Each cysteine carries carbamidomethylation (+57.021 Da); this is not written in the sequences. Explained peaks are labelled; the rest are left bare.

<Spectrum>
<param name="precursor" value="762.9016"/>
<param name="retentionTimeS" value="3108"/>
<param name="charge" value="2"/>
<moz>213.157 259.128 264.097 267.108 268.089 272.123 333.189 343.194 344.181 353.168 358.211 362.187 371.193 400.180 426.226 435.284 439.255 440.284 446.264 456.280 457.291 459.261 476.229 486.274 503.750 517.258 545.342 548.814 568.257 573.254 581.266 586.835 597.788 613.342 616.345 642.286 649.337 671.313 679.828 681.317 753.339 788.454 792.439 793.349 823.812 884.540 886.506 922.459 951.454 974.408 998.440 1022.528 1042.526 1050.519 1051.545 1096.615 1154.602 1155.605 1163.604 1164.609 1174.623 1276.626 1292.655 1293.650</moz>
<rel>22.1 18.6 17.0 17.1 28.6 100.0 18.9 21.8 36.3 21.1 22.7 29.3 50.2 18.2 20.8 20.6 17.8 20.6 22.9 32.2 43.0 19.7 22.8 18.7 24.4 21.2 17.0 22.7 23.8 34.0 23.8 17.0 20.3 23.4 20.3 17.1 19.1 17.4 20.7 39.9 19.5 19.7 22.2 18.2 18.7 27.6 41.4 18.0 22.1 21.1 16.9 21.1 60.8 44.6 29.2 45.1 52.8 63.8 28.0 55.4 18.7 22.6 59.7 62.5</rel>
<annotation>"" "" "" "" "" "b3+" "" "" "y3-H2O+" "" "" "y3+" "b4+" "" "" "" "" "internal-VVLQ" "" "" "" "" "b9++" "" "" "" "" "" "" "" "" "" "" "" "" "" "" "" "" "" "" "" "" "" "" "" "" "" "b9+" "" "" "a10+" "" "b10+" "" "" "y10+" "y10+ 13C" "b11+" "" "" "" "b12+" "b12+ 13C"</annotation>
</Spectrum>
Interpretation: GDVVLQSDHVIETL
How sure: more likely than not, 65%

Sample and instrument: The sample is from Homo sapiens. Recorded for this sample: strain: FreeStyle 293-F; material: cells; treatment: glucagon (1-29); dose: 1 µM; time: 10 min. The peptides come from proteins digested with trypsin.